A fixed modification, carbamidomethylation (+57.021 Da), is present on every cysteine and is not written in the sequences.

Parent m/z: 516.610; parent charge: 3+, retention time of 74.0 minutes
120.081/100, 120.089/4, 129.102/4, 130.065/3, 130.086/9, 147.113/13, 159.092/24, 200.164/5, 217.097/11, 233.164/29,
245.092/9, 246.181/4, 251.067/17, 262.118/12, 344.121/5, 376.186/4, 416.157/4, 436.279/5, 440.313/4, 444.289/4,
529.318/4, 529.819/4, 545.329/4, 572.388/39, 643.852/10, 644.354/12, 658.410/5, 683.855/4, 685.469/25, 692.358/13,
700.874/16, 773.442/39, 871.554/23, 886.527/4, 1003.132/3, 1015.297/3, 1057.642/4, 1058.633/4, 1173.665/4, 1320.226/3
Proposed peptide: FNNDWWIGRLVK [99%]
PTMs: none; Molecular formula: C74H106N20O17; Calculated monoisotopic mass: 1546.8045 Da; Matched intensity: 65%; Source protein: Voltage-dependent L-type calcium channel subunit beta-2 (CACNB2, Q08289); Neutral mass: 1546.808 Da; Residues the ladder does not order: N3-D4, G8-L10
Explained peaks:
120.081  imm. F
129.102  y1-H2O+
130.086  y1-NH3+
147.113  y1+
159.092  imm. W
245.092  b2-NH3+
246.181  y2+
262.118  b2+
344.121  internal NND
416.157  internal NDW
436.279  y7++
529.318  y8++
529.819  y8++ isotope
572.388  y5+
643.852  y10++
644.354  y10++ isotope
685.469  y6+
700.874  y11++
871.554  y7+

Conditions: Source organism: Homo sapiens. Sample details: strain: U2OS; extract: His10-SUMO-2 conjugate purification (denaturing). Digestion: trypsin. Peptide fragmentation: HCD.